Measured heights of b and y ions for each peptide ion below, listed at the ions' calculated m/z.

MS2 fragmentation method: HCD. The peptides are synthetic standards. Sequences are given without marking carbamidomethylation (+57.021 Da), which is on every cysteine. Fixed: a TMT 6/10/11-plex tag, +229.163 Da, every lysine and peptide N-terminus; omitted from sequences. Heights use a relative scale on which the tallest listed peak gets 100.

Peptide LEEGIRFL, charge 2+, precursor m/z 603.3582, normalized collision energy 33
132.102,"12.0" y1
279.170,"27.0" y2
343.254,"48.0" b1
435.271,"6.0" y3
464.277,"100.0" b6^2+
472.297,"42.0" b2
537.811,"19.0" b7^2+
548.355,"22.0" y4
601.339,"42.0" b3
605.377,"46.0" y5
658.361,"38.0" b4
734.420,"25.0" y6
771.445,"23.0" b5
863.462,"23.0" y7

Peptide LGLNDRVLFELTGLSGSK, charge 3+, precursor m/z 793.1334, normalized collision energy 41
343.254,"45.0" b1
376.276,"53.0" y1
400.276,"23.0" b2
449.769,"43.0" b6^2+
463.308,"32.0" y2
499.303,"10.0" b7^2+
513.360,"24.0" b3
520.329,"55.0" y3
555.845,"16.0" b8^2+
607.361,"100.0" y4
627.403,"21.0" b4
629.379,"22.0" b9^2+
693.901,"64.0" b10^2+
720.445,"19.0" y5
742.430,"53.0" b5
750.443,"24.0" b11^2+
777.467,"54.0" y6
800.967,"17.0" b12^2+
818.485,"38.0" y13^2+
829.477,"33.0" b13^2+
878.514,"46.0" y7
898.531,"7.0" b6
991.599,"18.0" y8
1018.073,"16.0" y17^2+
1120.641,"8.0" y9
1386.794,"12.0" b10
1479.862,"10.0" y12

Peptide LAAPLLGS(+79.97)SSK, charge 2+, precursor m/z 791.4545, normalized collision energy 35
343.254,"97.0" b1
376.276,"48.0" y1
414.291,"72.0" b2
463.308,"9.0" y2
485.328,"100.0" b3
550.340,"19.0" y3
582.381,"5.0" b4
695.465,"19.0" b5
808.549,"13.0" b6
865.571,"4.0" b7